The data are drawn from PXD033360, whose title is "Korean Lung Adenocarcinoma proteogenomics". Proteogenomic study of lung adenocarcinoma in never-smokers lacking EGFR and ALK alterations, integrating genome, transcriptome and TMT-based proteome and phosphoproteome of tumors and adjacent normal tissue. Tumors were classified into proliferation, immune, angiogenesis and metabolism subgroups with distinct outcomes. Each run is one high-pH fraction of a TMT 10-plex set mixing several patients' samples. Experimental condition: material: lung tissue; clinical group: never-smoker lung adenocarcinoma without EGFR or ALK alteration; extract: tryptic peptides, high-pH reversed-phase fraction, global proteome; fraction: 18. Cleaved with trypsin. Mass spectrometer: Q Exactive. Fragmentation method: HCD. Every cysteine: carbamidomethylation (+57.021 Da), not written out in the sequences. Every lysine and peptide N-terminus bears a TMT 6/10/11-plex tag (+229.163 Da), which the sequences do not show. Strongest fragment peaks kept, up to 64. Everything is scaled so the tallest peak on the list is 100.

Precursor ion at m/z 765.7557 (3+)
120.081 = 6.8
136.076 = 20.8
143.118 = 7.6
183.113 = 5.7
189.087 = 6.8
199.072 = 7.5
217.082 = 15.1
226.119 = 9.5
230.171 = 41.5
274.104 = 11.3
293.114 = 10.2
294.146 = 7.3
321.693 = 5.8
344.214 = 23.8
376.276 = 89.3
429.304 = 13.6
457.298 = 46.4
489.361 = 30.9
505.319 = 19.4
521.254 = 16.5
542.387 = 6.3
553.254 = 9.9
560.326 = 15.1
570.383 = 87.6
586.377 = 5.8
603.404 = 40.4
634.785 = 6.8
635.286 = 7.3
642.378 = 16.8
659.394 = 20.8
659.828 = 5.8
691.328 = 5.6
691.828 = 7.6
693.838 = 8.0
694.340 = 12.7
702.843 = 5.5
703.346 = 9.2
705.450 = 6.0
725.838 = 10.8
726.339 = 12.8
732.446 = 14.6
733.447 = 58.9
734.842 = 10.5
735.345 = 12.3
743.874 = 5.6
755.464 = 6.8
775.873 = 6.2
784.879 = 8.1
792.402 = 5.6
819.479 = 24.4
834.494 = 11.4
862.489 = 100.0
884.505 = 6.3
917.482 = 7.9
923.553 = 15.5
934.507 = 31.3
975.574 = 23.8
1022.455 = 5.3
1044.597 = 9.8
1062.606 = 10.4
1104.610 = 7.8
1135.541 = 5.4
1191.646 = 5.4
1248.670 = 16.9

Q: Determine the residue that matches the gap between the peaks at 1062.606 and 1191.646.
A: The difference is 129.040, which corresponds to glutamate (E), residue mass 129.043.

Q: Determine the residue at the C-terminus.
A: K (lysine).

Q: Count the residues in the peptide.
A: Length: 16 residues.

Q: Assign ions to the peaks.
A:
376.276	y1 +K
489.361	y2 +L
603.404	y3 +N
732.446	y4 +E
819.479	y5 +S
934.507	y6 +D
1104.610	y8 +GI
344.214	b1 +N
457.298	b2 +L
570.383	b3 +L
733.447	b4 +Y
862.489	b5 +E
975.574	b6 +L
1062.606	b7 +S
1191.646	b8 +E
1248.670	b9 +G
586.377	y3-NH3
917.482	y6-NH3
1044.597	b7-H2O
429.304	a2
542.387	a3
705.450	a4
834.494	a5
189.087	internal SE-CO
199.072	internal SE-H2O
217.082	internal SE
274.104	internal SEG
293.114	internal YE
136.076	imm(Y)
230.171	tag ion

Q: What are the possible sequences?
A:
1. NLLYELSEGIDSENLK: 0.99